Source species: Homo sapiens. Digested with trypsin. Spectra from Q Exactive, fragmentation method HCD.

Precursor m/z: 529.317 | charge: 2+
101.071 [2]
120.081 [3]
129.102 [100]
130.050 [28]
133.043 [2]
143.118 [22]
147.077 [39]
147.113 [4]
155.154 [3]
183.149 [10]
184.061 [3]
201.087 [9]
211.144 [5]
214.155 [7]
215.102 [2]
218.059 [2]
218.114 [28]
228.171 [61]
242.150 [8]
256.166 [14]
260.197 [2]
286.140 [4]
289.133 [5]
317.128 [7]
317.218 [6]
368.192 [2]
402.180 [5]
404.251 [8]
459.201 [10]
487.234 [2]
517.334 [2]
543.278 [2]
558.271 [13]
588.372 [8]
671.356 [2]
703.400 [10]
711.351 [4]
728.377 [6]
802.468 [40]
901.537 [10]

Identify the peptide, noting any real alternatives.
[Carbamidomethyl]-VVVDALSGLK (confidence 0.85)

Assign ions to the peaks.
147.113 = y1 | 260.197 = y2 | 317.218 = y3 | 404.251 = y4 | 517.334 = y5 | 588.372 = y6 | 703.400 = y7 | 802.468 = y8 | 901.537 = y9 | 256.166 = b2 | 129.102 = a1 | 228.171 = a2 | 215.102 = internal VD | 286.140 = internal VDA

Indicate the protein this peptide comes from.
Creatine kinase U-type, mitochondrial (CKMT1A, P12532), residues 190 to 199.

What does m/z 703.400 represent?
The identity of the m/z 703.400 peak is y7: the last 7 residues (DALSGLK), charge 1+.

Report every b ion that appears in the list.
b2.

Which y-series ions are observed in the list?
y1, y2, y3, y4, y5, y6, y7, y8 and y9.